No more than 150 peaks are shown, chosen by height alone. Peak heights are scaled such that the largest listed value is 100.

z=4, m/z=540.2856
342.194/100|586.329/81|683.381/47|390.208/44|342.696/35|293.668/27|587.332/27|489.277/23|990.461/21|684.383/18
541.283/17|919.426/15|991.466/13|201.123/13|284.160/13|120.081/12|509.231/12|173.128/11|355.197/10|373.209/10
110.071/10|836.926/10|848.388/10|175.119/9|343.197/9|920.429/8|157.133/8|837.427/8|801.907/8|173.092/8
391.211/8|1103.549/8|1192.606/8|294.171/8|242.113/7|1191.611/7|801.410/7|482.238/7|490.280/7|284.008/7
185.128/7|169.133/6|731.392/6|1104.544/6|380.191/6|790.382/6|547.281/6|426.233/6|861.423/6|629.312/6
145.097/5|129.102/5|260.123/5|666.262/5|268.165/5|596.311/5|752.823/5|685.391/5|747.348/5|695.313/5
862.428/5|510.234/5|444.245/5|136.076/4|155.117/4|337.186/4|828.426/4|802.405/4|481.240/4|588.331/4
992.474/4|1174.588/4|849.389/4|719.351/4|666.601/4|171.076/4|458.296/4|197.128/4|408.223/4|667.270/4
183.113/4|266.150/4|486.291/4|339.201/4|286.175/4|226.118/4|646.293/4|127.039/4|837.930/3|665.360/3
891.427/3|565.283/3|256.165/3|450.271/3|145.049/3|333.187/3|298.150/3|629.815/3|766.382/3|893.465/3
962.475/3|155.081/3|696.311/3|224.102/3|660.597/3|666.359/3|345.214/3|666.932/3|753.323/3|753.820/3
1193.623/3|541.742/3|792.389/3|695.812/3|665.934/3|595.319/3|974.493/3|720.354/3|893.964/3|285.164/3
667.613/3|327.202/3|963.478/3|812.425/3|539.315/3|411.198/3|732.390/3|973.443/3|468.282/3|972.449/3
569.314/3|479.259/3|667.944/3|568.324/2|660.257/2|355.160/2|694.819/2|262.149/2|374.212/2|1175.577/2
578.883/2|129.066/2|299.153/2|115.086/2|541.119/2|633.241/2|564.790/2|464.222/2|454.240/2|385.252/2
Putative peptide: LSTALAATTHPGPQQ[Deamidated]PPVGASR, 0.90; or LSTALAATTHPGPQ[Deamidated]QPPVGASR, 0.05
Modifications: deamidation on Q15 | Molecular formula: C93H152N28O31 | Intensity explained: 66% | Bonds covered: 13 of 21 | Protein match: von Willebrand factor C and EGF domain-containing protein (VWCE, Q96DN2) | Residues: 928-949 | Species: Homo sapiens | Order not fixed by the main ion series: L1-S2, T3-A4, A7-H10, P11-Q14
Matched peaks for the first candidate: H immonium (110.071), GA internal (129.066), TA-CO internal (145.097), PG internal (155.081), AL-CO internal (157.133), PV-CO internal (169.133), TA internal (173.092), a2 (173.128), y1 (175.119), b2-H2O (183.113), AL internal (185.128), PV internal (197.128), b2 (201.123), PQ internal (226.118), STA-H2O internal (242.113), ALA internal (256.165), STA internal (260.123), y2 (262.149), TAL-H2O internal (268.165), b3-H2O (284.160), b3-H2O isotope (285.164), TAL internal (286.175), y6²⁺ (293.668), y6²⁺ isotope (294.171), ALAA internal (327.202), y3 (333.187), y7²⁺ (342.194), y7²⁺ isotope (342.696), y7²⁺ 2nd isotope (343.197), a4 (345.214), PQQ[Deamidated] internal (355.160), b4-H2O (355.197), b4 (373.209), b4 isotope (374.212), PGPQ internal (380.191), y4 (390.208), y4 isotope (391.211), ATTH internal (411.198), a5 (458.296), b5-H2O (468.282), b5 (486.291), y5 (489.277), y5 isotope (490.280), PGPQQ[Deamidated] internal (509.231), PGPQQ[Deamidated] internal isotope (510.234), y6-H2O (568.324), y6 (586.329), y6 isotope (587.332), y6 2nd isotope (588.331), y12²⁺ (596.311), y7 (683.381), y7 isotope (684.383), y7 2nd isotope (685.391), y16²⁺ (801.410), y16²⁺ isotope (801.907), y16²⁺ 2nd isotope (802.405), y8 (812.425), y17²⁺ (836.926), y17²⁺ isotope (837.427), y17²⁺ 2nd isotope (837.930), y18²⁺ (893.465), y18²⁺ isotope (893.964), y12-NH3 (1174.588), y12 (1191.611), y12 isotope (1192.606)

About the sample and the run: Sample organism: Homo sapiens. Protease used: trypsin. Fragmentation by HCD.